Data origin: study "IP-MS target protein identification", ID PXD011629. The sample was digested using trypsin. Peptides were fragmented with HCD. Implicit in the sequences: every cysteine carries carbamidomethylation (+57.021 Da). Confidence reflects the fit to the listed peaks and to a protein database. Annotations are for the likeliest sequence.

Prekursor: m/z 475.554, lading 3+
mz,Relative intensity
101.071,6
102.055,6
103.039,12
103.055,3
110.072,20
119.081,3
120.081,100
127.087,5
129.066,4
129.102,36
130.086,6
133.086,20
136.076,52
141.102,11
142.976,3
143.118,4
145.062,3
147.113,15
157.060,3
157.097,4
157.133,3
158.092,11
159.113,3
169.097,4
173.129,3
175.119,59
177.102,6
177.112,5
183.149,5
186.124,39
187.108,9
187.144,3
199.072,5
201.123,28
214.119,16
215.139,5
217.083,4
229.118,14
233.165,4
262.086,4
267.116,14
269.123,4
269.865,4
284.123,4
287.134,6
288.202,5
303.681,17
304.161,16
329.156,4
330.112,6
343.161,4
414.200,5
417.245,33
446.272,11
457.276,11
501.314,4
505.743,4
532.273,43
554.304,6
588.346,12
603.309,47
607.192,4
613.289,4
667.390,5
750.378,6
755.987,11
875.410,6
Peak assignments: {"y1 +R": 175.12, "y2 +E": 304.16, "y3 +I": 417.25, "y4 +D": 532.27, "y5 +A": 603.31, "y6 +F": 750.38, "b2 +NV": 214.12, "b3 +E": 343.16, "b4 +A": 414.20, "y1-NH3": 158.09, "y2-NH3": 287.13, "a2": 186.12, "internal VE-CO": 201.12, "internal VE": 229.12, "internal M[+15.9949]N": 262.09, "immonium E": 102.06, "immonium F": 120.08}
Suggested sequence: NVEAM[+15.9949]NFADIER
Estimated probability: 99%
Modified residues: oxidation on M5
Intensity explained: 52%
Backbone bonds with an ion: 9 of 11
Protein match: Dihydrolipoyllysine-residue succinyltransferase component of 2-oxoglutarate dehydrogenase complex, mitochondrial (DLST, P36957)
Residues: 334-345
Observed mass: 1423.640 Da